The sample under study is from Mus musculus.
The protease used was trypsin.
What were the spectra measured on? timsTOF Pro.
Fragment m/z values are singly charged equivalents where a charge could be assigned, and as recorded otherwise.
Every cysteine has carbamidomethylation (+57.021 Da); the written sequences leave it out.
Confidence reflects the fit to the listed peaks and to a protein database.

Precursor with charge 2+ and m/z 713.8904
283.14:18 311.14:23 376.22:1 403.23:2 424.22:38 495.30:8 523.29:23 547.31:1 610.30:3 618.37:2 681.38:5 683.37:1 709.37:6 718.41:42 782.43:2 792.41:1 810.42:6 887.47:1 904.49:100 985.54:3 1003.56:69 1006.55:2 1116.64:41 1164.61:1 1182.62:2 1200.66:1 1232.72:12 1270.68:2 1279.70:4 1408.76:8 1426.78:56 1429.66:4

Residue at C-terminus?
Arginine [R].

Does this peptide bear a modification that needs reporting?
Yes. To report: hydroxyisobutyrylation on K7.

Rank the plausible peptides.
FYIVWTK(+86.04)LDR
Certainty: probable

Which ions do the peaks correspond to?
- 283.14: a(2)
- 311.14: b(2)
- 376.22: internal-YIV
- 403.23: y(3)
- 424.22: b(3)
- 495.30: a(4)
- 523.29: b(4)
- 681.38: a(5)
- 709.37: b(5)
- 718.41: y(5)
- 782.43: a(6)
- 792.41: b(6)-H2O
- 810.42: b(6)
- 904.49: y(6)
- 985.54: y(7)-H2O
- 1003.56: y(7)
- 1006.55: b(7)-H2O
- 1116.64: y(8)
- 1279.70: y(9)
- 1426.78: p

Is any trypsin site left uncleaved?
Zero.

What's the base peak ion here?
The m/z 904.49 peak is y(6), meaning the last 6 residues (WTKLDR), charge 1+.